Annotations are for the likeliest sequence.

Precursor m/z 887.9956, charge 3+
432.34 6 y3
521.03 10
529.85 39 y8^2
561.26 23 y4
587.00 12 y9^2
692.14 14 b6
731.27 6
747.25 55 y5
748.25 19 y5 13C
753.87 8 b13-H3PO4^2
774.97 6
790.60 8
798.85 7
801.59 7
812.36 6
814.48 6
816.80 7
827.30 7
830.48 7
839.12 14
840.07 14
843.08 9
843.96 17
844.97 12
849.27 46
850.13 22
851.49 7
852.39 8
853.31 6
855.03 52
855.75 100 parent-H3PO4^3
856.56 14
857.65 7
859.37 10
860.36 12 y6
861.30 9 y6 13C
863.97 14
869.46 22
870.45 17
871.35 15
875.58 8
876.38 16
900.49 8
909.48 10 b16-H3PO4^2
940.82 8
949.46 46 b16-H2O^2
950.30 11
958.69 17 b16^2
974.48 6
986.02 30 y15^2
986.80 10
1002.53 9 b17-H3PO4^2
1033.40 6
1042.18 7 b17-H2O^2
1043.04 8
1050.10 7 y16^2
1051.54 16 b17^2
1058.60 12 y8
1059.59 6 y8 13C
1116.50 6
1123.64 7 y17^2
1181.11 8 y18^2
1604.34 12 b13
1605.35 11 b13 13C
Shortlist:
1. GDEDFQS[+79.9663]DSDS[+79.9663]FNPTLWEEQR (confidence 0.60)
2. GDEDFQS[+79.9663]DS[+79.9663]DSFNPTLWEEQR (confidence 0.30)
Protein match: Leucine-rich repeat-containing protein 7 (Lrrc7, Q80TE7)
Residues: 433-453
Protein's organism: Mus musculus
Neutral mass: 2660.965 Da

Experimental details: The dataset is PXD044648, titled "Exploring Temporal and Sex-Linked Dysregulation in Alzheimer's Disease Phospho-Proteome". Sample from Mus musculus. Digestion: trypsin. Peptides were fragmented with CID and the spectra were recorded on LTQ Orbitrap Elite. The fragment scans are low resolution (about ±0.5 m/z).